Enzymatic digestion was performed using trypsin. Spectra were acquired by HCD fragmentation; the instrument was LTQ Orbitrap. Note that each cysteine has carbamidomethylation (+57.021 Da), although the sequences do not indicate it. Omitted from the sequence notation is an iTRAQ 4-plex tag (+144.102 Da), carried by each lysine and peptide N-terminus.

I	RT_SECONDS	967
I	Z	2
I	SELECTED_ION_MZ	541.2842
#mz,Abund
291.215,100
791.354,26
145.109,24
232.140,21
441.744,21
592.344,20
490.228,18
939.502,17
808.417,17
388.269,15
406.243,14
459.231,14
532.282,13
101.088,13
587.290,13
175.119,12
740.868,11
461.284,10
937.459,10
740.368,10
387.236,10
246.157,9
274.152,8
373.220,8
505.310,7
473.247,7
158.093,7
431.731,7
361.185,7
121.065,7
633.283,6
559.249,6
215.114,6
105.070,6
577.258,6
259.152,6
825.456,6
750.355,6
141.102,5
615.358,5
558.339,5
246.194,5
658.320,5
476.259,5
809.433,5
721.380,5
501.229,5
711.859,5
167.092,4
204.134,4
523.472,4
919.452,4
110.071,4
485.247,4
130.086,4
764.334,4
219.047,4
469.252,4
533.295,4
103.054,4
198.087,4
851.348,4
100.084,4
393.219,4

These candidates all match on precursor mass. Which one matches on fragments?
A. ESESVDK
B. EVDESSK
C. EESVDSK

ESESVDK, option A. b and y ion matches: 11 for A, 5 for B and 6 for C.

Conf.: almost certain, 99%
Explained peaks: {"intact tag": 145.109, "a1": 246.157, "b1": 274.152, "y1": 291.215, "b2": 361.185, "y2": 406.243, "b3": 490.228, "y3": 505.310, "precursor-H2O++": 532.282, "b4-H2O": 559.249, "b4": 577.258, "y4": 592.344, "b5-H2O": 658.320, "y5": 721.380, "b6": 791.354, "y6": 808.417}